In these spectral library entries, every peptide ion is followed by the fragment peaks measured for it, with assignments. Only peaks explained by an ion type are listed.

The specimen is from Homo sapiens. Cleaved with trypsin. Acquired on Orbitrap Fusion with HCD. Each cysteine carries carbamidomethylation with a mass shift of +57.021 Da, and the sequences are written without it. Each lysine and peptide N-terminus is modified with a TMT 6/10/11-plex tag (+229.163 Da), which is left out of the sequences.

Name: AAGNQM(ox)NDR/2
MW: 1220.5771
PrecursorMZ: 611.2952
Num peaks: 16
158.09 4 y1-17
175.12 38 y1
230.17 19 intact tag
273.12 3 y2-17
273.21 8 a1
301.21 12 b1
344.25 4 a2
372.24 7 b2
404.19 3 y3
429.27 4 b3
515.31 4 a4
543.30 15 b4
579.29 100 parent-64^2
643.37 9 a5
671.37 11 b5
857.38 7 y8-64
Estimated probability: 0.99

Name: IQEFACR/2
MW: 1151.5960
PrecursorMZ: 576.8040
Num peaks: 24
120.08 34 Imm-F
133.04 22 Imm-C(cam)
158.09 15 y1-17
175.12 54 y1
230.17 100 intact tag
232.07 6 internal AC
315.26 20 a1
318.12 23 y2-17
335.15 5 y2
343.25 24 b1
389.16 7 y3-17
405.17 5 internal QEF
406.19 6 y3
471.31 18 b2
536.23 4 y4-17
553.25 18 y4
572.36 9 a3
600.35 45 b3
682.29 6 y5
719.43 10 a4
747.42 29 b4
793.33 6 y6-17
810.35 21 y6
818.46 17 b5
Estimated probability: 0.99

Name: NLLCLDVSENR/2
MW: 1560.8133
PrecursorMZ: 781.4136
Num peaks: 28
133.04 7 Imm-C(cam)
158.09 10 y1-17
175.12 40 y1
217.08 5 internal SE
230.17 100 intact tag
272.13 21 y2-17
274.12 6 internal LC
289.16 39 y2
316.22 15 a1
344.21 54 b1
389.15 12 internal CLD
429.30 16 a2
457.30 34 b2
488.21 6 y4-17
505.24 7 y4
570.38 32 b3
587.28 7 y5-17
604.30 65 y5
730.41 24 b4
772.40 5 parent-18^2
772.90 12 parent-17^2
843.49 8 b5
958.52 49 b6
992.44 20 y8
1057.59 9 b7
1105.53 18 y9
1144.61 7 b8
1218.61 11 y10
Estimated probability: 0.99

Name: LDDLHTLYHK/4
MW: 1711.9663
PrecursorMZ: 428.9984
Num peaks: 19
136.08 32 Imm-Y
230.17 100 intact tag
257.17 36 y2^2
315.26 9 a1
338.70 13 y3^2
343.20 15 y6^3
343.25 19 b1
359.25 4 y1-17
376.27 86 y1
412.23 14 b5^2
445.77 9 y5^2
453.75 16 b6-18^2
458.28 18 b2
462.75 15 b6^2
505.29 7 y6-18^2
513.33 23 y2
573.31 69 b3
676.39 10 y3
686.39 20 b4
Estimated probability: 0.99